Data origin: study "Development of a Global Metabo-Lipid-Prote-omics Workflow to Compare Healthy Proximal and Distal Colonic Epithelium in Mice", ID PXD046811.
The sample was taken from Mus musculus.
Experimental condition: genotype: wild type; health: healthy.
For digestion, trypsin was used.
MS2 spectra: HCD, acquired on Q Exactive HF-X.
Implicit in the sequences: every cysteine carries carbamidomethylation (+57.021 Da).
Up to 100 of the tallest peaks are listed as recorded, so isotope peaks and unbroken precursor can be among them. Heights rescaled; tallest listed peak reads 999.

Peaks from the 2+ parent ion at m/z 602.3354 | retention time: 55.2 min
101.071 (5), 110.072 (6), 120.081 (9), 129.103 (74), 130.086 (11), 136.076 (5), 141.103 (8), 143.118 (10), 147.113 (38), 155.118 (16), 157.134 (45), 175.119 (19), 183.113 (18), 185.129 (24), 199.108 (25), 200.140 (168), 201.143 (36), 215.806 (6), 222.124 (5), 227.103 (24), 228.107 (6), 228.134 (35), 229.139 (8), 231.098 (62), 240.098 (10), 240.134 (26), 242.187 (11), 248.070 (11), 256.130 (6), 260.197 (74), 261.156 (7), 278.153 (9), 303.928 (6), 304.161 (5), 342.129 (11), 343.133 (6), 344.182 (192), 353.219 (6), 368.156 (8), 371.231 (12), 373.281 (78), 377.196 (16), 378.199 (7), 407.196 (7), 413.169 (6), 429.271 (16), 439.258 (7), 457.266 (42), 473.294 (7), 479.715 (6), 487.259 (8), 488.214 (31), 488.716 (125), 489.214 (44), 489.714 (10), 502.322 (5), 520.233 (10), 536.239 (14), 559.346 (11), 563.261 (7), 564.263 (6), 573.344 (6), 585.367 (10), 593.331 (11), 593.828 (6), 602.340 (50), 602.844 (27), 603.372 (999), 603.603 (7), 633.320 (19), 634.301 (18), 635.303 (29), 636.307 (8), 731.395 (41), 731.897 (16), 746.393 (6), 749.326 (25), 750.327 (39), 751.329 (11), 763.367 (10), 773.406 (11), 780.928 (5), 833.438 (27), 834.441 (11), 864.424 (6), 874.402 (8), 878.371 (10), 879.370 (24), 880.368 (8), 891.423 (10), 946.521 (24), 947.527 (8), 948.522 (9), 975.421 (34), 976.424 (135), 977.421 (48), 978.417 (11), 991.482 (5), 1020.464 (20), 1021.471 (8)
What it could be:
  EKLSILSEER (prob. 90%)
Modified residues: none
Mass error: +4.6 ppm
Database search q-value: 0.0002
Protein match: Spectrin alpha chain, non-erythrocytic 1 (Sptan1, P16546)
Taxon: Mus musculus
Order not fixed by the main ion series: E1-K2, S7-E8
Peaks accounted for: 175.119 is y1, 304.161 is y2, 520.233 is y4, 633.320 is y5, 746.393 is y6, 833.438 is y7, 946.521 is y8, 371.231 is b3, 240.134 is b2-18, 353.219 is b3-18, 593.331 is precursor-18^2, 593.828 is precursor-18^2 isotope, 834.441 is y7 isotope, 947.527 is y8 isotope, 948.522 is y8 2nd isotope
Further peaks fit a co-eluting peptide: ALEQQVEEMK (2+, m/z 602.80): 147.113 is y1, 185.129 is b2, 278.153 is y2, 407.196 is y3, 536.239 is y4, 635.303 is y5, 763.367 is y6, 891.423 is y7, 1020.464 is y8